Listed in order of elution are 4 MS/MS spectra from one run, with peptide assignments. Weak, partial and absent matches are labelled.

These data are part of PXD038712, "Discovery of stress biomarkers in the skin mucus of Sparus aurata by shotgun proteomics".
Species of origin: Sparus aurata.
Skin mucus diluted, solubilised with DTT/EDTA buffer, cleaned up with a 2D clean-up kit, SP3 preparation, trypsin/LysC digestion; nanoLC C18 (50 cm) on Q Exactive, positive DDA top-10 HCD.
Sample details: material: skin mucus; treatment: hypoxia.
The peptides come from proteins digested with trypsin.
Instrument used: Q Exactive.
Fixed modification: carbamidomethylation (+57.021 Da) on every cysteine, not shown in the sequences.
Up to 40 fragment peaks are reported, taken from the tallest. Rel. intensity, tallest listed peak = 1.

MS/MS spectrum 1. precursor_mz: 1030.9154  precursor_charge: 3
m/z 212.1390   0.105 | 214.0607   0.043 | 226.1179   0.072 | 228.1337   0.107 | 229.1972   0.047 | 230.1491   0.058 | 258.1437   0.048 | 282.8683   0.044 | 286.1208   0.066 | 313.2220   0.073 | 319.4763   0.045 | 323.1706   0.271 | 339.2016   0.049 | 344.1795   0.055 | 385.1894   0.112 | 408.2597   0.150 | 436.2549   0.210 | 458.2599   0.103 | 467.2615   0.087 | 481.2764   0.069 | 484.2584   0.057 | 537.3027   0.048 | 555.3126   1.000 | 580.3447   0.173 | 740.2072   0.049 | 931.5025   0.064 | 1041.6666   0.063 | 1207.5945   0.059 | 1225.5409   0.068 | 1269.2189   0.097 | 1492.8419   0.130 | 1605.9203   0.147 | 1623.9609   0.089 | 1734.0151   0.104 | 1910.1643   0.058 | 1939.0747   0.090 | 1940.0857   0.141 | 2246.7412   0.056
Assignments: 555.3126 [y5] | 323.1706 [internal-PPQ] | 436.2549 [internal-PPQL] | 580.3447 [b7-H2O] | 1605.9203 [b17] | 1492.8419 [b16] | 385.1894 [internal-PGMV] | 228.1337 [b3] | 1734.0151 [b18] | 458.2599 [y4] | 226.1179 [internal-PQ] | 481.2764 [b6-H2O] | 286.1208 [internal-PGM] | 484.2584 [internal-PGMVV] | 344.1795 [y3-NH3] | 339.2016 [internal-PQL] | 258.1437 [internal-GTV] | 537.3027 [y5-H2O]
Potential peptides:
1) IGGIGTVPVGRVETGVLKPGMVVTFAPPQLT	0.60
2) another sequence or form	0.40
Observed mass: 3089.724 Da

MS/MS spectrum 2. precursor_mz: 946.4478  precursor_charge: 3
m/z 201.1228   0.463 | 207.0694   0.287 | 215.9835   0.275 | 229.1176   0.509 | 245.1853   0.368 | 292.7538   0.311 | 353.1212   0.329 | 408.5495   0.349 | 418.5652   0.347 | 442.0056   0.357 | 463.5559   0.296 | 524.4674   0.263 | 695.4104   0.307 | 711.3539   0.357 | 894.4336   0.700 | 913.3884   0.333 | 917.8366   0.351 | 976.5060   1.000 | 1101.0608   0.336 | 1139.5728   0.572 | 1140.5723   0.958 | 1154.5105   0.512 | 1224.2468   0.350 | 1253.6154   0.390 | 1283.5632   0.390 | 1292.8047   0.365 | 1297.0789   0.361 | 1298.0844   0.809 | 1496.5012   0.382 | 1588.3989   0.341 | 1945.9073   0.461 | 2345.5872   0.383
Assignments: 976.5060 [b8] | 894.4336 [y8] | 1139.5728 [b9] | 1154.5105 [y10] | 1253.6154 [b10] | 1283.5632 [y11] | 245.1853 [y2] | 1297.0789 [b22++]
Potential peptides:
1) TLRDIETFYNTTVEEMPMNVADLL plus a sodium ion in place of a proton (+21.982 Da), site not determined	0.40
2) another sequence or form	0.60
Observed mass: 2836.322 Da

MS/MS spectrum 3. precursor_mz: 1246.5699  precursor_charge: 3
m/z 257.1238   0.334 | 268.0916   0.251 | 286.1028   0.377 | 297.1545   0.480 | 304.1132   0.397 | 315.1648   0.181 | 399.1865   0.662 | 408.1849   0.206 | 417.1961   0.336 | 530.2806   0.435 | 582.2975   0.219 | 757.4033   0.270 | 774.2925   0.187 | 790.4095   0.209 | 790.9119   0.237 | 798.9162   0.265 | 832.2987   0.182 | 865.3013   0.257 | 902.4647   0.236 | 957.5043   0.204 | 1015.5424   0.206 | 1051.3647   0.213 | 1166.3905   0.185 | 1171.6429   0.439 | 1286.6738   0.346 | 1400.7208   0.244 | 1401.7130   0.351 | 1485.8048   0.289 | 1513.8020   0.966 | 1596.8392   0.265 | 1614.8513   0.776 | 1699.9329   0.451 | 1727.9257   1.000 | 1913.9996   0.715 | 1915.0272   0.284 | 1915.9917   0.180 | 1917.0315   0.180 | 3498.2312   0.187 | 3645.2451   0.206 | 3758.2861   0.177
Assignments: 1727.9257 [b15] | 1513.8020 [b13] | 1614.8513 [b14] | 1913.9996 [b16] | 399.1865 [b4-H2O] | 297.1545 [y3-H2O] | 1699.9329 [a15] | 1171.6429 [b10] | 530.2806 [b5] | 304.1132 [b3] | 286.1028 [b3-H2O] | 1401.7130 [b12 13C] | 1286.6738 [b11] | 417.1961 [b4] | 257.1238 [internal-QQ] | 1485.8048 [a13] | 757.4033 [b13++] | 798.9162 [b14-H2O++] | 1596.8392 [b14-H2O] | 1400.7208 [b12] | 902.4647 [b8] | 1015.5424 [b9] | 957.5043 [b16++] | 315.1648 [y3]
Potential peptides:
1) DSTLIMQLLRDNLTLWTSDSCQADGEDSEQQPA	0.90
Matched intensity: 75% | Observed mass: 3736.688 Da | Cleavage: one end was not made by the enzyme | Residues whose order the peaks leave open: D1-T3, M6-L8, T17-Q30, Q31-A33

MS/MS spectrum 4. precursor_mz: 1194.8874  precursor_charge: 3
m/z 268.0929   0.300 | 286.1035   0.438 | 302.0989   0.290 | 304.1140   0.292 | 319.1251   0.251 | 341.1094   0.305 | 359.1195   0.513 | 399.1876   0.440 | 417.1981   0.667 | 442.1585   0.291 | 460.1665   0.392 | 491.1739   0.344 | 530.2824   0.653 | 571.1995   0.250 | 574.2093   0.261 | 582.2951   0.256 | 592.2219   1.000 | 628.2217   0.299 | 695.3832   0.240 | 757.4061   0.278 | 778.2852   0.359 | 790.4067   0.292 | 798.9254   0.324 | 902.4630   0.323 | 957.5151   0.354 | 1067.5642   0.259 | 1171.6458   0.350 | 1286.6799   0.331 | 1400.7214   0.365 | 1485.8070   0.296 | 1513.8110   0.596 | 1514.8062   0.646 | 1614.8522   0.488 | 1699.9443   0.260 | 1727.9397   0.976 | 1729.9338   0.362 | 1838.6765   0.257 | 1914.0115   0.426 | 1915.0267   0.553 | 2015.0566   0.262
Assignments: 592.2219 [y6] | 1727.9397 [b15] | 417.1981 [b4] | 530.2824 [b5] | 1514.8062 [b13 13C] | 1513.8110 [b13] | 359.1195 [internal-GDGE] | 1614.8522 [b14] | 399.1876 [b4-H2O] | 286.1035 [b3-H2O] | 1400.7214 [b12] | 778.2852 [y8] | 1171.6458 [b10] | 491.1739 [y5] | 1286.6799 [b11] | 798.9254 [b14-H2O++] | 902.4630 [b8] | 1485.8070 [a13] | 304.1140 [b3] | 302.0989 [y3-NH3] | 757.4061 [b13++] | 574.2093 [y6-H2O] | 1699.9443 [a15] | 319.1251 [y3]
Potential peptides:
1) DSTLIMQLLRDNLTLW(+15.99)TSENQADEGETGDGEN selected as M+1	0.90
Matched intensity: 68% | Observed mass: 3581.640 Da (M+1 peak) | Residues whose order the peaks leave open: D1-T3, M6-L8, L9-R10, W16-E24, G25-E26, G28-D29, G30-N32